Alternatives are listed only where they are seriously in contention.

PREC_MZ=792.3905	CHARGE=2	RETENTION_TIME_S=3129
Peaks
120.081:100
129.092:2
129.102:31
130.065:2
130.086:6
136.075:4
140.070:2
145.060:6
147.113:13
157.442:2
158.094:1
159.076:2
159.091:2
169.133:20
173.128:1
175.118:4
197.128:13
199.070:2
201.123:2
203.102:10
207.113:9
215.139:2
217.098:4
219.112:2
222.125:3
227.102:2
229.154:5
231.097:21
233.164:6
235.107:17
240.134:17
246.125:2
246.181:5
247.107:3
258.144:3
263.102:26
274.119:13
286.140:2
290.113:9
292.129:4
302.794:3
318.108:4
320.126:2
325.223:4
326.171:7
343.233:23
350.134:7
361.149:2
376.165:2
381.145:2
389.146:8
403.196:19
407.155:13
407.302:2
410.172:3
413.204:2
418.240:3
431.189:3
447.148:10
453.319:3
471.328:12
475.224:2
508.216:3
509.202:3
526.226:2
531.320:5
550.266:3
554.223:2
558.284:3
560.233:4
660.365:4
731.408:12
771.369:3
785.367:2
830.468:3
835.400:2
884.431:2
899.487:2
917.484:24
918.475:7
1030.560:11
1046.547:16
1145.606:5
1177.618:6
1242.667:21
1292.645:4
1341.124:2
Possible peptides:
1. AGYDFAEIVNEEVK	0.60
2. something unlisted	0.40
Neutral mass: 1582.766 Da
Peak identities: 120.081 = imm(F), 129.102 = y1-18, 130.086 = y1-17, 136.075 = imm(Y), 147.113 = y1, 229.154 = y2-17, 246.181 = y2, 274.119 = b3-18, 292.129 = b3, 389.146 = b4-18, 407.155 = b4, 526.226 = a5, 554.223 = b5, 830.468 = y7, 1030.560 = y9, 1177.618 = y10, 1292.645 = y11

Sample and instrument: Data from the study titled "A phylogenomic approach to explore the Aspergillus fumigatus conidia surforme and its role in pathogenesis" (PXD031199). Conditions of this sample: material: conidial surface peptides (trypsin shaving); medium: potato dextrose agar. Digest: trypsin. The mass spectrometer was Q Exactive HF.